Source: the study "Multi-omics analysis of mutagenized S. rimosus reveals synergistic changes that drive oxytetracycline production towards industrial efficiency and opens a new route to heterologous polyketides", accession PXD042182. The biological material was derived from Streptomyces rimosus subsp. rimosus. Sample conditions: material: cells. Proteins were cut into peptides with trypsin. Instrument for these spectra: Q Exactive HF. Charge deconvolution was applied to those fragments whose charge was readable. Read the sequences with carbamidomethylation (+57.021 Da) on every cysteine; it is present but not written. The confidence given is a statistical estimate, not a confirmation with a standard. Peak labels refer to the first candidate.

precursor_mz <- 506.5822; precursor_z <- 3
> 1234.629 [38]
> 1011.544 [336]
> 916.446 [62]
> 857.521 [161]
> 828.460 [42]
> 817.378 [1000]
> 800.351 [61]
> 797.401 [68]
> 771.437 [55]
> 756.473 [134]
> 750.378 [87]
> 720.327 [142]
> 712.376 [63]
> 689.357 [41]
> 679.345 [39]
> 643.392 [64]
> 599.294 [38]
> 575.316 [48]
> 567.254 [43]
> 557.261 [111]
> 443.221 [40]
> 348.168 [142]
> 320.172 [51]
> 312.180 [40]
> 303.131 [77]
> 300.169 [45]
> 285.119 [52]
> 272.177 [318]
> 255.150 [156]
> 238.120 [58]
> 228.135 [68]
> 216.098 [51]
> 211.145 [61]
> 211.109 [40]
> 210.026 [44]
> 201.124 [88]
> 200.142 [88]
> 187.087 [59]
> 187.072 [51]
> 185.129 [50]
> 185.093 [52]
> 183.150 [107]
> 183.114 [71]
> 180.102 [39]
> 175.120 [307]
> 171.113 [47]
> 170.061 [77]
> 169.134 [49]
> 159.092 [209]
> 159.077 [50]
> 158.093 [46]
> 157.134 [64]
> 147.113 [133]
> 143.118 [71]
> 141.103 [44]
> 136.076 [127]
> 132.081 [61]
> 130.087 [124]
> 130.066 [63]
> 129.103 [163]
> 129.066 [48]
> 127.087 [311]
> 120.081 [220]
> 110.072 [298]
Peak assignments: 110.07 (immonium H), 136.08 (immonium Y), 158.09 (y1-NH3), 159.09 (immonium W), 175.12 (y1), 183.11 (IS-H2O internal), 201.12 (IS internal), 216.10 (SQ internal), 228.14 (QV internal), 272.18 (a2), 285.12 (SSQ-H2O internal), 300.17 (b2), 303.13 (SSQ internal), 312.18 (y2), 443.22 (y3), 557.26 (y4), 720.33 (y5), 800.35 (y6-NH3), 817.38 (y6), 916.45 (y7)
Likeliest peptide: WISSQVPYNMHR
Probability correct: 0.99
Modified residues: none
Molecular formula: C68H100N20O18S
Monoisotopic mass: 1516.7245 Da
Bond coverage: 8 of 11
Order not fixed by the main ion series: W1-I2, S3-Q5